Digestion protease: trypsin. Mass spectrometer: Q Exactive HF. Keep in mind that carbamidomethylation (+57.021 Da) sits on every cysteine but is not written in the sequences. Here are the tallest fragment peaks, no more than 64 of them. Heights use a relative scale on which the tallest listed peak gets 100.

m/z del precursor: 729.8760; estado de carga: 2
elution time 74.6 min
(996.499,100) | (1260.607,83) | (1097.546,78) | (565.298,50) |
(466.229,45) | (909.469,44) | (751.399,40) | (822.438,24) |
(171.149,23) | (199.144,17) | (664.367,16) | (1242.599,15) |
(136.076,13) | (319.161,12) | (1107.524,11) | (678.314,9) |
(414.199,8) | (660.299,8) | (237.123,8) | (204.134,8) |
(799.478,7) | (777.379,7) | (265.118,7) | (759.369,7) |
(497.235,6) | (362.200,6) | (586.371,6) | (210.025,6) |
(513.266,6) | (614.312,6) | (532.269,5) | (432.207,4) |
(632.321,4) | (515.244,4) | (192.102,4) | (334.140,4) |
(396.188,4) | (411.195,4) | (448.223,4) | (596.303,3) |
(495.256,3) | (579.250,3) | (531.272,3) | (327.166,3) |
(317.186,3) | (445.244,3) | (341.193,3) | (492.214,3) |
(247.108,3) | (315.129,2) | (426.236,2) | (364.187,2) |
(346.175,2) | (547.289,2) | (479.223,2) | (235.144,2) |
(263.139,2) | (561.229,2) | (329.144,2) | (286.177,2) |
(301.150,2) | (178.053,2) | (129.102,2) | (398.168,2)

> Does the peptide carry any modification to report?
No reportable modification.

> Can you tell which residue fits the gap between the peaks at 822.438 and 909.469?
Peak-to-peak difference 87.031; matches serine (S), residue mass 87.032.

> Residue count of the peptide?
Length: 14 residues.

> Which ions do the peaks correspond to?
  204.13 y2 +GK
  319.16 y3 +D
  466.23 y4 +F
  565.30 y5 +V
  664.37 y6 +V
  751.40 y7 +S
  822.44 y8 +A
  909.47 y9 +S
  996.50 y10 +S
  1097.55 y11 +T
  1260.61 y12 +Y
  199.14 b2 +VV
  129.10 y1-H2O
  301.15 y3-H2O
  448.22 y4-H2O
  547.29 y5-H2O
  1242.60 y12-H2O
  445.24 b4-H2O
  777.38 b8-H2O
  171.15 a2
  235.14 internal-VY-CO
  237.12 internal-YT-CO
  247.11 internal-YT-H2O
  263.14 internal-VY
  265.12 internal-YT
  286.18 internal-SVV
  346.18 internal-VYT-H2O
  364.19 internal-VYT
  136.08 imm(Y)

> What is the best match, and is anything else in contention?
1. VVYTSSASVVFDGK (confidence 0.99)

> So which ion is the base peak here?
The peak at m/z 996.499 is assigned to y10, which represents the last 10 residues (SSASVVFDGK), charge 1+.

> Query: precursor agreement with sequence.
The error is -1.9 ppm relative to the theoretical m/z of 729.8774.

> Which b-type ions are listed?
b2.